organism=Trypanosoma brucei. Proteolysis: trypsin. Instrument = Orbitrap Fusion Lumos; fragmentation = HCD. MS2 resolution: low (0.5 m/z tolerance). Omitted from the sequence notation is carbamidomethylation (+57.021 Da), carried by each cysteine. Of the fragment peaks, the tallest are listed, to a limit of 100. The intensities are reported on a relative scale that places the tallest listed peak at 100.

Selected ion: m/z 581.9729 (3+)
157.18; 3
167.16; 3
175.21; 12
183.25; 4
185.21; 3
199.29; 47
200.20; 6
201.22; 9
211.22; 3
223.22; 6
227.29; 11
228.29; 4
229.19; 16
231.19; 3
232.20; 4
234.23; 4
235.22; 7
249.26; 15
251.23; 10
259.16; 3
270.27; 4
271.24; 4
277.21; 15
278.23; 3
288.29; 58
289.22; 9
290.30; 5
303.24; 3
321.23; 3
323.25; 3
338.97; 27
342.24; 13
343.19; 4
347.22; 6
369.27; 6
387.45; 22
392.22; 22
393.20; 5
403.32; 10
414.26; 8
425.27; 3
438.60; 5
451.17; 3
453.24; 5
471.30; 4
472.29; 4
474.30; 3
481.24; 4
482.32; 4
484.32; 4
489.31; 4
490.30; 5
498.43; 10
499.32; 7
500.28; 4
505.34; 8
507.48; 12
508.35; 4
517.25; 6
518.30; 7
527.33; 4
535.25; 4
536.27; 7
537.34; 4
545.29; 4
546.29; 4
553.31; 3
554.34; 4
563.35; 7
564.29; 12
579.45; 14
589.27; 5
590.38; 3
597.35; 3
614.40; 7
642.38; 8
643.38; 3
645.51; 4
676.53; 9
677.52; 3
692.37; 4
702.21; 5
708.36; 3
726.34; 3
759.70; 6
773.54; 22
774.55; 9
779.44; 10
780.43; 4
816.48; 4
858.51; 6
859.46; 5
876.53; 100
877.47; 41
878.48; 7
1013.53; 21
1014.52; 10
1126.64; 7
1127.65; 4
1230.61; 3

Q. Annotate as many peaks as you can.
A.
m/z 876.53: y8
m/z 288.29: y2
m/z 199.29: a2
m/z 877.47: y8 iso1
m/z 1013.53: y9
m/z 342.24: b3
m/z 175.21: y1
m/z 507.48: y9++
m/z 227.29: b2
m/z 498.43: y9-H2O++
m/z 1014.52: y9 iso1
m/z 403.32: y3
m/z 779.44: y7
m/z 518.30: y4
m/z 1126.64: y10
m/z 645.51: y11++
m/z 692.37: y6
m/z 780.43: y7 iso1
m/z 1127.65: y10 iso1
m/z 271.24: y2-NH3
m/z 270.27: y2-H2O
m/z 157.18: y1-H2O

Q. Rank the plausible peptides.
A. LLDLYLHPSSSDDLR
Match probability: 99%

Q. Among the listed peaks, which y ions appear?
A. y1, y2, y3, y4, y6, y7, y8, y9, y10 and y11.